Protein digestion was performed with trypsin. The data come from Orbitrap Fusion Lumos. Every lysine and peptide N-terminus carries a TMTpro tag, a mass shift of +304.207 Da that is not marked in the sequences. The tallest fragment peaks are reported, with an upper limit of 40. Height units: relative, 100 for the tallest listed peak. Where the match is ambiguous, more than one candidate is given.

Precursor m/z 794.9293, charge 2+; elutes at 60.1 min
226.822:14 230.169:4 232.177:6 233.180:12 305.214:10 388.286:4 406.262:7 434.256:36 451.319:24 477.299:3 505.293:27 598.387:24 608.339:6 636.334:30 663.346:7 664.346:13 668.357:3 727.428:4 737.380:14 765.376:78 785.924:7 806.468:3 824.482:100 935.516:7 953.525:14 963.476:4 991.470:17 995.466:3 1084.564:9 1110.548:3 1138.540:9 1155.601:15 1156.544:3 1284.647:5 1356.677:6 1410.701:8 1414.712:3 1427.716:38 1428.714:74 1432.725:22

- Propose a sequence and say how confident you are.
  1) EAMEPEFK - 0.99

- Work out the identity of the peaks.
  * 824.482 = y4
* 765.376 = b4
* 434.256 = b1
* 636.334 = b3
* 505.293 = b2
* 451.319 = y1
* 598.387 = y2
* 991.470 = b6
* 1155.601 = y7
* 737.380 = a4
* 953.525 = y5
* 305.214 = intact tag
* 1084.564 = y6
* 1138.540 = b7
* 406.262 = a1
* 785.924 = prec-H2O(2+)
* 935.516 = y5-H2O
* 608.339 = a3
* 727.428 = y3
* 963.476 = a6
* 806.468 = y4-H2O
* 477.299 = a2
* 1110.548 = a7